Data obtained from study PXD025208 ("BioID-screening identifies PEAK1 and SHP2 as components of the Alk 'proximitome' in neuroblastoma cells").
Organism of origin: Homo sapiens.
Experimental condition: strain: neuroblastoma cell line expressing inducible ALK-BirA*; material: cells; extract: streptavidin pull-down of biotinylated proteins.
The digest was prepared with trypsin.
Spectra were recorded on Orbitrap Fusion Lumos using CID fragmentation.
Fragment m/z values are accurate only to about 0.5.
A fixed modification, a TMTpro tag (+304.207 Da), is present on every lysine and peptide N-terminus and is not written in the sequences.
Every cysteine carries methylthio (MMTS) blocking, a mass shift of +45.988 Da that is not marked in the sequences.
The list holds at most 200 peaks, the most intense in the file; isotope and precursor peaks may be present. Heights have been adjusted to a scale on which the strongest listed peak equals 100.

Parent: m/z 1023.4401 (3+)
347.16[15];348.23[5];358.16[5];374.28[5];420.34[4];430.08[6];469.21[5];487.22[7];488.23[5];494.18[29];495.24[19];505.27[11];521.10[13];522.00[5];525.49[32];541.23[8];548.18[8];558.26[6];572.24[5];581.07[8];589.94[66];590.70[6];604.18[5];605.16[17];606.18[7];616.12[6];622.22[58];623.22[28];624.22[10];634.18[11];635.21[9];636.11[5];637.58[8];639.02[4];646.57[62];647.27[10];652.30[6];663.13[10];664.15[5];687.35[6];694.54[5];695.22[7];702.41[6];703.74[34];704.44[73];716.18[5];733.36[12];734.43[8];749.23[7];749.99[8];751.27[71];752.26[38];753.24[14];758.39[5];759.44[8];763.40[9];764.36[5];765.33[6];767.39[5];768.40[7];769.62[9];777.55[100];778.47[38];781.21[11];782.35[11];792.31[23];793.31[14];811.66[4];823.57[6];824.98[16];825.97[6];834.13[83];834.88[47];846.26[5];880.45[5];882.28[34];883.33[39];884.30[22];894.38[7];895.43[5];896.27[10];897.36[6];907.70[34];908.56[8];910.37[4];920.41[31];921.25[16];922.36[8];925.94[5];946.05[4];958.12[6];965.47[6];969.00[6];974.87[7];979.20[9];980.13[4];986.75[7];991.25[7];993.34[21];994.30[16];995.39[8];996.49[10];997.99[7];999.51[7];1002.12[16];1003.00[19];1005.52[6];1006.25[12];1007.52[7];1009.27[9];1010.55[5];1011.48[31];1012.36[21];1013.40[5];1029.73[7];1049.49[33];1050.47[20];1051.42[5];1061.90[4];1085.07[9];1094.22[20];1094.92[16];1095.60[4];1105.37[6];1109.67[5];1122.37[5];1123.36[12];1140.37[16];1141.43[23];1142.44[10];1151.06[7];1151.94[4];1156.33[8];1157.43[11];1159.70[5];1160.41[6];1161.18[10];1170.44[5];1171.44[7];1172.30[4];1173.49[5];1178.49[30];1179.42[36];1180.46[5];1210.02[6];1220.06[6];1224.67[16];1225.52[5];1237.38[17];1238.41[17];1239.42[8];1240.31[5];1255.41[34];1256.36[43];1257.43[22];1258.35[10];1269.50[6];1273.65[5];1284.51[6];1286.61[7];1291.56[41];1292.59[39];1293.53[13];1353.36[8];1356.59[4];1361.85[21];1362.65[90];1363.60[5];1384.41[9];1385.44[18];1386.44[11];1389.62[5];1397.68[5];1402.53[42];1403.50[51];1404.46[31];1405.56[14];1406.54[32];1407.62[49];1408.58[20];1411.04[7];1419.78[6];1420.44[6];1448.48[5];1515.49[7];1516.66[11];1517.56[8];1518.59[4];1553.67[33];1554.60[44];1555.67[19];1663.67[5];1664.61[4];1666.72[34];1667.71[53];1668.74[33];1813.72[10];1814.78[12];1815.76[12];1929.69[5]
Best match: DQDEQEELDFLFDEEMEQM[Oxidation]DGR
Estimated confidence: firm
Chemical formula: C121[13C]7H191N29[15N]2O52S2
Theoretical neutral mass: 3067.2871 Da
Precursor error: +3.7 ppm
Share of listed intensity explained: 37%
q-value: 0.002
Source protein: La-related protein 1 (LARP1, Q6PKG0)
Protein positions: 598-619
Protein's organism: Homo sapiens
Observed mass: 3067.298 Da
Order not fixed by the main ion series: D3-E4, D20-R22
Peak labels: 347.16 y3 | 420.34 b1 | 494.18 y4 | 548.18 b2 | 604.18 y5-H2O | 605.16 y5-NH3 | 606.18 y5-NH3+i | 622.22 y5 | 623.22 y5+i | 751.27 y6 | 752.26 y6+i | 758.39 y12^2 | 792.31 b4 | 793.31 b4+i | 824.98 b11-H2O^2 | 834.13 b11^2 | 882.28 y7 | 907.70 b12^2 | 920.41 b5 | 921.25 b5+i | 946.05 y15^2 | 993.34 y8-H2O | 1010.55 y16^2 | 1011.48 y8 | 1012.36 y8+i | 1049.49 b6 | 1050.47 b6+i | 1085.07 b15-H2O^2 | 1094.22 b15^2 | 1122.37 y9-H2O | 1123.36 y9-NH3 | 1140.37 y9 | 1178.49 b7 | 1237.38 y10-H2O | 1238.41 y10-NH3 | 1239.42 y10-NH3+i | 1255.41 y10 | 1291.56 b8 | 1292.59 b8+i | 1361.85 b19^2 | 1385.44 y11-NH3 | 1386.44 y11-NH3+i | 1402.53 y11 | 1406.54 b9 | 1515.49 y12 | 1553.67 b10 | 1666.72 b11 | 1813.72 b12 | 1814.78 b12+i